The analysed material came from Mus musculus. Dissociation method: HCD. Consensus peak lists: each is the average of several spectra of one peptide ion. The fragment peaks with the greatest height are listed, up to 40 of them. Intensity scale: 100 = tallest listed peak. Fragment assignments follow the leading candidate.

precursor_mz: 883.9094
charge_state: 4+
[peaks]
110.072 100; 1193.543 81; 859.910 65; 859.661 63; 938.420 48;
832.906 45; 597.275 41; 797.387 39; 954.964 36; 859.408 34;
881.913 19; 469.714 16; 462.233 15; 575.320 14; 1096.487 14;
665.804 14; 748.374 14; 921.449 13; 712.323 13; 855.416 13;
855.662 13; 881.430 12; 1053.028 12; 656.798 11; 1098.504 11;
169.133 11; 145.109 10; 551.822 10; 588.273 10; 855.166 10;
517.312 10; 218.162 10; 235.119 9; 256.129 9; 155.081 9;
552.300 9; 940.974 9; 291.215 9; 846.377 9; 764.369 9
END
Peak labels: 291.215: y1 +K(itraq4), 712.323: y4 +C(cam)C(cam)T, 938.420: y6 +PE, 469.714: y6^2, 1096.487: y8 +GT, 1193.543: y9 +P, 597.275: y9^2, 665.804: y10^2 +H, 921.449: y15^2, 462.233: b3 +(itraq4)-TSE, 575.320: b4 +L, 846.377: b12^2, 588.273: y9-H2O^2, 656.798: y10-H2O^2, 551.822: b8-H3PO4^2, 797.387: b12-H3PO4^2, 832.906: b13-H3PO4^2, 881.430: b14-H3PO4^2, 954.964: b15-H3PO4^2, 1053.028: b17-H3PO4^2, 218.162: a1, 859.408: p-H3PO4^4, 155.081: int. PG, 235.119: int. HP, 256.129: int. PGT, 110.072: imm(H), 145.109: cleaved tag, 859.661: p-H3PO4^4+i, 859.910: p-H3PO4^4+2i
Peptide call: (itraq4)-TSELS(ph)VK(itraq4)SC(cam)ESDAPFPVHPGTPEC(cam)C(cam)TK(itraq4)
Certainty: 50%
Close rivals: (itraq4)-TSELSVK(itraq4)S(ph)C(cam)ESDAPFPVHPGTPEC(cam)C(cam)TK(itraq4) [40%]; (itraq4)-TSELSVK(itraq4)SC(cam)ES(ph)DAPFPVHPGTPEC(cam)C(cam)TK(itraq4) [10%]
The doubt is over which residue is modified.
From protein: Vitamin D-binding protein (Gc, P21614)
Residues: 88-114
Species: Mus musculus